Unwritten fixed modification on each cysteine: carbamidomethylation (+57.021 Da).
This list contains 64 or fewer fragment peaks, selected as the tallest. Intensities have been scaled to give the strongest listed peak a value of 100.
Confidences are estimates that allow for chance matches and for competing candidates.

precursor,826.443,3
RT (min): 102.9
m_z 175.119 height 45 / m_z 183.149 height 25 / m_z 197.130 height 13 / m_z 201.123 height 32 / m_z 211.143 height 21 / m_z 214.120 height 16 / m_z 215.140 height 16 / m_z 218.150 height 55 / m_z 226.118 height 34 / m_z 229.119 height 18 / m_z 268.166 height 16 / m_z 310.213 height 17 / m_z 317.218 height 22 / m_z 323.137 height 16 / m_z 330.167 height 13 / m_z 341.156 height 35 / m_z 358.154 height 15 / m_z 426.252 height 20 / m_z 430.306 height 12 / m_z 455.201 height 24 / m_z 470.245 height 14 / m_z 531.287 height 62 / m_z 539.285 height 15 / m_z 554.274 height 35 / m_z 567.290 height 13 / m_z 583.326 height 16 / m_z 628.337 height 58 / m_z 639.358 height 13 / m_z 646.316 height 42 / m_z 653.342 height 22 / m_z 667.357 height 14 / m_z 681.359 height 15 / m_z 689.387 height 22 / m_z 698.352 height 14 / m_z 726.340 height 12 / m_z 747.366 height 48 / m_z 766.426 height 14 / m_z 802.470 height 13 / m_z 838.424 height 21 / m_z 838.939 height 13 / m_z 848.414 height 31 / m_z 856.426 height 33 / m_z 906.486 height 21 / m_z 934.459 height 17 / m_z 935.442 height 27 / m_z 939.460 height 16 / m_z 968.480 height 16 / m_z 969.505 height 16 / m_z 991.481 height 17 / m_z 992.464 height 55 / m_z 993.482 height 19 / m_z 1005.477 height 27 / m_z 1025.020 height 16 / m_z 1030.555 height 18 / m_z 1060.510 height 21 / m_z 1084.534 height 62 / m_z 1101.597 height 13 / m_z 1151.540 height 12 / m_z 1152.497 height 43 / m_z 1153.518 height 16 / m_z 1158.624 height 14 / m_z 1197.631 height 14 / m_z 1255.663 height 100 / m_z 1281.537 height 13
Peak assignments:
218.15,y2
317.22,y3
430.31,y4
689.39,y7
802.47,y8
1030.56,y11
1101.60,y12
1158.62,y13
1255.66,y14
628.34,y14²⁺
211.14,b2
268.17,b3
667.36,b6
766.43,b7
838.42,b17²⁺
201.12,y2-NH3
183.15,a2
639.36,a6
226.12,int(PGA)
358.15,int(GWN)
455.20,int(PGWN)
554.27,int(PGWNV)
653.34,int(PGWNVV)
Candidate sequences: {"LPGWNVVVDNKPGAGGNIGSDIVAK": "99%"}
Matched intensity: 39%; Backbone bonds with an ion: 13 of 24; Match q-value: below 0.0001; Protein's organism: Cupriavidus metallidurans; Observed mass: 2476.307 Da; Stretches of unproven order: L1-P2, W4-V6, V8-K11, G15-N17, G19-D21, A24-K25

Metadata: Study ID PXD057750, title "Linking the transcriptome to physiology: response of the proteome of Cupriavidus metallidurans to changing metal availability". The sample was obtained from Cupriavidus metallidurans CH34. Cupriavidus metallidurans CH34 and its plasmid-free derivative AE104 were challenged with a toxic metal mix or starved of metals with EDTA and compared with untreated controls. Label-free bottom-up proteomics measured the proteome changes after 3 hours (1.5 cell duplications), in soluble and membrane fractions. Conditions of this sample: medium: Tris-buffered mineral salt medium with sodium gluconate. The enzyme used for digestion was trypsin. Fragmentation: HCD; instrument: Orbitrap Exploris 480.